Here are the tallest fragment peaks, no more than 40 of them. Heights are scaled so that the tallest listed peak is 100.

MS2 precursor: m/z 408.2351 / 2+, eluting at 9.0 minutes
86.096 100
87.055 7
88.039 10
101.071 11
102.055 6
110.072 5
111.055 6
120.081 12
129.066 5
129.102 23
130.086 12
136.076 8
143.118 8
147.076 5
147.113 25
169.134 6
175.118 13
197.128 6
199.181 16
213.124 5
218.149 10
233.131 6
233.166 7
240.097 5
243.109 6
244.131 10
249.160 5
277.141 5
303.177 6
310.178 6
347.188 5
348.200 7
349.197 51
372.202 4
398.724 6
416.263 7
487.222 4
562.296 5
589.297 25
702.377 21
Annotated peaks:
y(1) +K 147.113
y(2) +A 218.149
y(3) +E 347.188
y(5) +NQ 589.297
y(6) +L 702.377
y(1)-H2O 129.102
y(1)-NH3 130.086
a(2) 199.181
int(NQ) 243.109
Imm-L/I 86.096
Imm-N 87.055
Imm-Q 101.071
Imm-E 102.055
Proposed sequence: ILNQEAK
P(correct): 0.99
Other possibilities: nothing close
Modified residues: none
Elemental formula: C35H62N10O12
Theoretical neutral mass: 814.4549 Da
Share of listed intensity explained: 54%
Backbone bonds with an ion: 5 of 6
Measured neutral mass: 814.456 Da

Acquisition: Protease used: trypsin. The mass spectrometer used was Orbitrap Exploris 240, with HCD as the fragmentation method.